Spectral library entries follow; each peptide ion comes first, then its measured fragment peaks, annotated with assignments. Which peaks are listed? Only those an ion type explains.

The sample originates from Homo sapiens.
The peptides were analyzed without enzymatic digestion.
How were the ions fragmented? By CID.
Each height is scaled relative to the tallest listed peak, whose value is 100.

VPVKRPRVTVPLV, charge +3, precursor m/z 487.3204
328.22 -- 5 <y3>,
454.30 -- 5 <y12^3>,
481.32 -- 2 <prec-H2O^3>,
517.34 -- 1 <b9^2>,
566.87 -- 24 <b10^2>,
615.40 -- 2 <b11^2>,
632.42 -- 4 <y11^2>,
671.94 -- 100 <b12^2>,
680.95 -- 4 <y12^2>
Reliability: 99%

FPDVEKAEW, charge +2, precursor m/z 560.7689
205.09 -- 8 <y1>,
245.13 -- 8 <b2>,
360.15 -- 11 <b3>,
487.24 -- 100 <y8^2>,
533.27 -- 9 <y4>,
551.77 -- 10 <prec-H2O^2>,
588.26 -- 8 <b5>,
662.30 -- 9 <y5>,
761.37 -- 10 <y6>,
876.41 -- 24 <y7>,
916.44 -- 27 <b8>,
973.46 -- 10 <y8>
Reliability: 99%

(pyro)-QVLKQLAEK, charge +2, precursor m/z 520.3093
242.19 -- 19 <int(LK)>,
258.14 -- 32 <y2-H2O>,
276.16 -- 22 <y2>,
324.19 -- 5 <b3>,
347.19 -- 52 <y3>,
350.21 -- 13 <y6-NH3^2>,
358.72 -- 39 <y6^2>,
415.26 -- 64 <y7^2>,
441.28 -- 12 <int(KQLA)>,
442.23 -- 12 <int(QLAE)>,
452.29 -- 9 <b4>,
460.28 -- 85 <y4>,
511.79 -- 88 <prec-NH3^2>,
562.34 -- 29 <b5-H2O>,
570.33 -- 42 <y5-H2O>,
571.31 -- 51 <y5-NH3>,
580.35 -- 34 <b5>,
588.34 -- 100 <y5>,
676.41 -- 7 <b6-NH3>,
693.43 -- 25 <b6>,
698.42 -- 9 <y6-H2O>,
716.43 -- 51 <y6>,
764.47 -- 17 <b7>,
829.51 -- 12 <y7>,
875.50 -- 7 <b8-H2O>,
893.51 -- 24 <b8>
Reliability: 99%

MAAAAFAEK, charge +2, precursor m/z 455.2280
175.09 -- 25 <a2>,
203.09 -- 28 <b2>,
274.12 -- 23 <b3>,
317.17 -- 5 <a4>,
345.16 -- 10 <b4>,
354.19 -- 3 <y7^2>,
494.26 -- 11 <y4>,
563.27 -- 3 <b6>,
565.30 -- 26 <y5>,
636.33 -- 23 <y6>,
707.37 -- 100 <y7>,
778.41 -- 29 <y8>
Reliability: 99%

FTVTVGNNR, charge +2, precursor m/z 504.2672
221.13 -- 5 <a2>,
231.11 -- 9 <b2-H2O>,
249.12 -- 8 <b2>,
330.18 -- 28 <b3-H2O>,
380.21 -- 14 <y7^2>,
449.24 -- 11 <b4>,
460.23 -- 100 <y4>,
495.26 -- 25 <prec-H2O^2>,
495.76 -- 31 <prec-NH3^2>,
530.30 -- 23 <b5-H2O>,
548.30 -- 6 <b5>,
559.29 -- 27 <y5>,
587.31 -- 9 <b6-H2O>,
660.34 -- 42 <y6>,
759.41 -- 28 <y7>
Reliability: 99%